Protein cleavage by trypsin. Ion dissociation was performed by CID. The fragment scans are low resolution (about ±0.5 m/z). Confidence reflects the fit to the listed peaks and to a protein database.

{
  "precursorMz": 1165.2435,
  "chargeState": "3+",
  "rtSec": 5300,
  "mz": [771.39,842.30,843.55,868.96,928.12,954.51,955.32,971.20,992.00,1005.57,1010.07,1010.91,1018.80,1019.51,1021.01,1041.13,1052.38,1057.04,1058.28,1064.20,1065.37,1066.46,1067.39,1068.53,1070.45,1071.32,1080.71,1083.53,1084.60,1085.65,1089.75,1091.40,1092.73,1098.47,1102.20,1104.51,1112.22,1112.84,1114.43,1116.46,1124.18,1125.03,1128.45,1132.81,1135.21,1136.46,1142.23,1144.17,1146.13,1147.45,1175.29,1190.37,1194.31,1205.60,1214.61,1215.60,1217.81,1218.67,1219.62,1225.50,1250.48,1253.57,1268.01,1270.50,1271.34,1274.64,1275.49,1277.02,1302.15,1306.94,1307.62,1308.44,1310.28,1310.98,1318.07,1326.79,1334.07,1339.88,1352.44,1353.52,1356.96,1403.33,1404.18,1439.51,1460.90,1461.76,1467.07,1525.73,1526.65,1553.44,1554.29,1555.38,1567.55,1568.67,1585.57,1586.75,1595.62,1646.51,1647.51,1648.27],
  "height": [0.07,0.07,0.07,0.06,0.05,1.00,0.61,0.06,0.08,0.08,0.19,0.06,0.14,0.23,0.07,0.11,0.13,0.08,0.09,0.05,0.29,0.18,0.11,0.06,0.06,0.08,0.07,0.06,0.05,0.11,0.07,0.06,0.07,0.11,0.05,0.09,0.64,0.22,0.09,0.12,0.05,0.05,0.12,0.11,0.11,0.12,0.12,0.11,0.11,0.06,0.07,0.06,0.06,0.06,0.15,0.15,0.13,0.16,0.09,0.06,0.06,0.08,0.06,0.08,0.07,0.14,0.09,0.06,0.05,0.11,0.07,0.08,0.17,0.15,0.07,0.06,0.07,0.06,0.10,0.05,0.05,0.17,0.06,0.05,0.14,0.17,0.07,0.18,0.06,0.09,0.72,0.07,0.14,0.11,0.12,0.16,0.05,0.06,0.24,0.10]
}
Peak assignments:
1065.37: y9
1250.48: y11 +GQ
1307.62: y12 +G
1112.22: y19++
1274.64: y22++ +ILV
1310.28: y23++ +A
1403.33: y24++ +W
1460.90: y25++ +D
1525.73: y26++ +E
1098.47: y29+++ +SVG
1214.61: b22++
954.51: y17++ or b17++
1585.57: y14 or b14
1066.46: y9 M+1
Possible peptides:
1. VTSVGEDWAILVWEPPKYDGGQPVTGYLMER isolated at M+1	moderate
2. VTSVGEDWAILVWEPPKYDGGQ[+0.9840]PVTGYLMER	very low
Precursor neutral mass: 3492.709 Da (M+1 peak)